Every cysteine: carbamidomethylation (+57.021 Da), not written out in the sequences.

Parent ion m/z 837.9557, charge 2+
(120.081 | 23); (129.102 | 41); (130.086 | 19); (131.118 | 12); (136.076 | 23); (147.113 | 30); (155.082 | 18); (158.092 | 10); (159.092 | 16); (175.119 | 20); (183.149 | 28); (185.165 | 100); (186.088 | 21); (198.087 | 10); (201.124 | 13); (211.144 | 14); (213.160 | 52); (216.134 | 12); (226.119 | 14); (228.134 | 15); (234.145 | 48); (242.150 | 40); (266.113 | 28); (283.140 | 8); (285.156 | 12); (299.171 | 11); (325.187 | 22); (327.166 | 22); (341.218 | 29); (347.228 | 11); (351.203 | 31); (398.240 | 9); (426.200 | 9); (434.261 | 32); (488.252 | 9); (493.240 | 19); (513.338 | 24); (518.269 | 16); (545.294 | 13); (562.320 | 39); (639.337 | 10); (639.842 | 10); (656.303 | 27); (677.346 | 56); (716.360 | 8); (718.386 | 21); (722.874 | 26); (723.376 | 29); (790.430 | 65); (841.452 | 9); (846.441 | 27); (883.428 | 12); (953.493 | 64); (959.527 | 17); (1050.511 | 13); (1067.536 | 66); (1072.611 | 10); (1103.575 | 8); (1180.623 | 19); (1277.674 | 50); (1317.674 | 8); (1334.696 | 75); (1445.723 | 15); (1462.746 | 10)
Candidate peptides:
#1 VLQGPLNYLDQSLSK (high)
Modifications: none | Elemental formula: C75H123N19O24 | Calculated monoisotopic mass: 1673.8988 Da | Share of listed intensity explained: 75% | Backbone bonds with an ion: 13 of 14
Peak labels:
129.102 → y_1-H2O
130.086 → y_1-NH3
136.076 → Imm-Y
147.113 → y_1
155.082 → int(GP)
158.092 → int(QG-CO)
183.149 → int(PL-CO)
185.165 → a_2
186.088 → int(QG)
201.124 → int(SL)
211.144 → int(PL)
213.160 → b_2
216.134 → y_2-H2O
228.134 → int(LN)
234.145 → y_2
242.150 → int(LQ)
283.140 → int(QGP)
299.171 → int(LQG)
325.187 → int(PLN)
341.218 → b_3
347.228 → y_3
398.240 → b_4
434.261 → y_4
488.252 → int(PLNY)
545.294 → y_5-NH3
562.320 → y_5
639.337 → y_11²⁺
639.842 → y_11²⁺ iso1
677.346 → y_6
716.360 → int(PLNYLD)
722.874 → y_13-H2O²⁺
723.376 → y_13-H2O²⁺ iso1
790.430 → y_7
953.493 → y_8
1050.511 → y_9-NH3
1067.536 → y_9
1180.623 → y_10
1277.674 → y_11
1317.674 → y_12-NH3
1334.696 → y_12
1445.723 → y_13-NH3
1462.746 → y_13

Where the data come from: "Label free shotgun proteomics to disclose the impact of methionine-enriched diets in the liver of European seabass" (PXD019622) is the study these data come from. The sample under study is from Dicentrarchus labrax. Sample details: material: liver; time: 85 days of feeding. The proteins underwent trypsin digestion. The instrument was Q Exactive.